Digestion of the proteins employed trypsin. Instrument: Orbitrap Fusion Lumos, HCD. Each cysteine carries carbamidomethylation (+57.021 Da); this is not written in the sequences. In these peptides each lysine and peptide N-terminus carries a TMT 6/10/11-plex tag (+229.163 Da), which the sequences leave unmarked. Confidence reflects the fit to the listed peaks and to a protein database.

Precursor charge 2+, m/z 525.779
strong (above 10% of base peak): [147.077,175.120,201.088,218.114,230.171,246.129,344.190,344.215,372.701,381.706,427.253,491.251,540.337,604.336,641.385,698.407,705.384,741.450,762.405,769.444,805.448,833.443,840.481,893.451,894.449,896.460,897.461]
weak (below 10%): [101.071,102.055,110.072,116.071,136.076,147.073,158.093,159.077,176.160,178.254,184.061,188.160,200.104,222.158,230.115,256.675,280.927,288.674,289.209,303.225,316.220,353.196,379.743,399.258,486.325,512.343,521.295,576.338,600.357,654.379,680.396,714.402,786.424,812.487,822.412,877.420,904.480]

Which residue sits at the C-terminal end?
Glutamine, symbol Q.

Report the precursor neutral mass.
The expression (m/z − 1.00728) × 2 evaluates to 1049.543 Da.

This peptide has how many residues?
It has 8 residues.

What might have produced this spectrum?
NM(ox)ITGAAQ, probability 99%

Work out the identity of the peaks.
| m/z | ion |
|---|---|
| 101.07 | immonium Q |
| 147.08 | y1 |
| 200.10 | y2-H2O |
| 201.09 | y2-NH3 |
| 218.11 | y2 |
| 230.12 | int(TGA) |
| 230.17 | whole tag |
| 316.22 | a1 |
| 344.22 | b1 |
| 427.25 | b2-CH4SO |
| 491.25 | b2 |
| 540.34 | b3-CH4SO |
| 576.34 | a3 |
| 604.34 | b3 |
| 641.39 | b4-CH4SO |
| 698.41 | b5-CH4SO |
| 705.38 | b4 |
| 762.41 | b5 |
| 769.44 | b6-CH4SO |
| 805.45 | a6 |
| 833.44 | b6 |
| 840.48 | b7-CH4SO |
| 904.48 | b7 |

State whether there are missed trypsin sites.
None present.

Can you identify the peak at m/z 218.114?
At m/z 218.114: y2, corresponding to the last 2 residues (AQ), charge 1+.

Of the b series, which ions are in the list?
b1, b2, b3, b4, b5, b6 and b7.